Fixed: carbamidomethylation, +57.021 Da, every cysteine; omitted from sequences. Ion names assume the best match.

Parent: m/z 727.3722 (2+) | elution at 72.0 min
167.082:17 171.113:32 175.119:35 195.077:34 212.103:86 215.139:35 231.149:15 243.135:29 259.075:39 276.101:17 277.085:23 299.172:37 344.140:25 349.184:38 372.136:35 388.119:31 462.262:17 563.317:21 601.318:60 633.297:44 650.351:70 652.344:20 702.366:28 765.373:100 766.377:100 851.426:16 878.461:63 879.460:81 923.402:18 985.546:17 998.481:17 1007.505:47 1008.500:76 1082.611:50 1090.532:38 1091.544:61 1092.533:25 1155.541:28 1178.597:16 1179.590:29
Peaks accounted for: y(5) (601.318); y(6) (702.366); y(9) (985.546); y(10) (1082.611); b(2) (212.103); b(3) (372.136); b(2)-NH3 (195.077); a(3) (344.140)
Candidate peptides:
1. PNCPGLITPDEIK | very likely
Modifications: only the fixed ones; Bonds covered: 5 of 12; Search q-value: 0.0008; Protein: Succinate--CoA ligase [ADP-forming] subunit alpha (sucD, Q1LR70); Observed mass: 1452.730 Da

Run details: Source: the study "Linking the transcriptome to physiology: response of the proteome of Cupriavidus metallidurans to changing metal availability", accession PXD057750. This sample is of Cupriavidus metallidurans CH34 origin. Sample conditions: medium: Tris-buffered mineral salt medium with sodium gluconate. enzyme=trypsin. Fragmentation was carried out by HCD, with Orbitrap Exploris 480 as the instrument.